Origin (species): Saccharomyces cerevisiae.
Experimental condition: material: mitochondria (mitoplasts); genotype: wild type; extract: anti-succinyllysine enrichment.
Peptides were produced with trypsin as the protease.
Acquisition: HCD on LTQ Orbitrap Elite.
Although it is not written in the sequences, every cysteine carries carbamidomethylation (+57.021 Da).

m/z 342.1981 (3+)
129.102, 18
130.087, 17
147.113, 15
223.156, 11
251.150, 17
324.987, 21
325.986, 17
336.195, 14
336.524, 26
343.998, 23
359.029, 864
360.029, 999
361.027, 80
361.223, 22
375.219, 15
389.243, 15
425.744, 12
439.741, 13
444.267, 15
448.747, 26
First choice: HLKEQLEK 90%
Calculated mass: 1023.5713 Da; Intensity explained: 8%; Backbone bonds with an ion: 5 of 7; Protein match: F(1)-ATPase inhibitor IF(1), mitochondrial (INH1, P01097); Position in protein: 61-68; Protein's organism: Saccharomyces cerevisiae; Observed mass: 1023.572 Da
Interpreted peaks: 129.102 y1-H2O, 130.087 y1-NH3, 147.113 y1, 223.156 a2, 251.150 b2, 336.195 precursor-H2O 3+, 336.524 precursor-NH3 3+, 375.219 b6 2+, 389.243 y3, 439.741 b7 2+, 444.267 y7 2+